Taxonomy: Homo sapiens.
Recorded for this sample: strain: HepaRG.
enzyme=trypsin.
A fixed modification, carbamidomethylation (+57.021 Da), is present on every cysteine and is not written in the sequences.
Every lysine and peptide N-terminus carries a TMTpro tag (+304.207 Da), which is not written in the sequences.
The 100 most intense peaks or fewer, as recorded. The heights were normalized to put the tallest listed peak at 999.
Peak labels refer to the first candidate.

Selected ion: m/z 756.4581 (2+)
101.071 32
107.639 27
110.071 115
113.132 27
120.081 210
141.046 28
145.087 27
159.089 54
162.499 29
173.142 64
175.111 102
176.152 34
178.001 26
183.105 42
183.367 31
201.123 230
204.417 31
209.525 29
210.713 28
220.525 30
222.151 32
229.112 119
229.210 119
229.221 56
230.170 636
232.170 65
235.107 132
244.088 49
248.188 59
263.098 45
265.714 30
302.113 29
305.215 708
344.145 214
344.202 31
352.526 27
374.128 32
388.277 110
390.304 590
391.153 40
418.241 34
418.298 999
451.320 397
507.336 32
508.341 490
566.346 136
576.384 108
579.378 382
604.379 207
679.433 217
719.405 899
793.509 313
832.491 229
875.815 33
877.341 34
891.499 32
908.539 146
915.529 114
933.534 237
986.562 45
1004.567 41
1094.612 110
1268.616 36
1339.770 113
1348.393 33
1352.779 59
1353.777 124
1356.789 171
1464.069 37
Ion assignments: 302.113 (int. WD) | 305.215 (intact tag) | 390.304 (a1) | 418.298 (b1) | 451.320 (y1) | 508.341 (y2) | 576.384 (a2) | 579.378 (y3) | 604.379 (b2) | 719.405 (b3) | 793.509 (y5) | 832.491 (b4) | 908.539 (y6) | 915.529 (b5-H2O) | 933.534 (b5) | 986.562 (b6-H2O) | 1004.567 (b6) | 1094.612 (y7)
Shortlist:
* LWDLTAGK - 99%
Monoisotopic mass: 1510.9005 Da | Matched intensity: 60% | Cleavages seen: 7 of 7 | Protein's organism: Homo sapiens | Stretches of unproven order: none